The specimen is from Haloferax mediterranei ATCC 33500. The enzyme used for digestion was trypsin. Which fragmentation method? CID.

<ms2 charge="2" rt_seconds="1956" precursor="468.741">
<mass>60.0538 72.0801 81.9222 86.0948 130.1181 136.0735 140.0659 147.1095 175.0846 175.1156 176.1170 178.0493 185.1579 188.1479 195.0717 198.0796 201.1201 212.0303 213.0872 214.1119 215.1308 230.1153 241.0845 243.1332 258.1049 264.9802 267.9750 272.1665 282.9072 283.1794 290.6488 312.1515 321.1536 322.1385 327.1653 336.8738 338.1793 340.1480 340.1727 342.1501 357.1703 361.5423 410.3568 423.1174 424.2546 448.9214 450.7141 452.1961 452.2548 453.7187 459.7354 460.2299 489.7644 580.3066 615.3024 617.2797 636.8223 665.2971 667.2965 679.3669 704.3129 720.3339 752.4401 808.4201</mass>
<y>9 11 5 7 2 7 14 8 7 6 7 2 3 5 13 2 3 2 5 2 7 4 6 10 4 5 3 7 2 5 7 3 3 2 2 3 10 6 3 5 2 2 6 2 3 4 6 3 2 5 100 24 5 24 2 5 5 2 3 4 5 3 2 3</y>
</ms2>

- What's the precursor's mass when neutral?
  935.467 Da; that is (m/z − 1.00728) times 2.

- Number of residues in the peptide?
  7 amino acid residues.

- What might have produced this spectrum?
  QEVLEYR (near certain, 98%)

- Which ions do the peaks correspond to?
  72.0801: imm(V) | 86.0948: imm(L/I) | 136.0735: imm(Y) | 175.1156: y1 | 230.1153: a2 | 241.0845: b2-NH3 | 258.1049: b2 | 290.6488: y4^2 | 321.1536: y2-NH3 | 338.1793: y2 | 340.1480: b3-NH3 | 357.1703: b3 | 452.2548: b4-H2O | 459.7354: precursor-H2O^2 | 460.2299: precursor-NH3^2 | 580.3066: y4 | 679.3669: y5 | 808.4201: y6

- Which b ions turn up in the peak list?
  b2 and b3.

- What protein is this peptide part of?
  Uncharacterized protein (HFX_0026, I3R0L0), residues 77 to 83.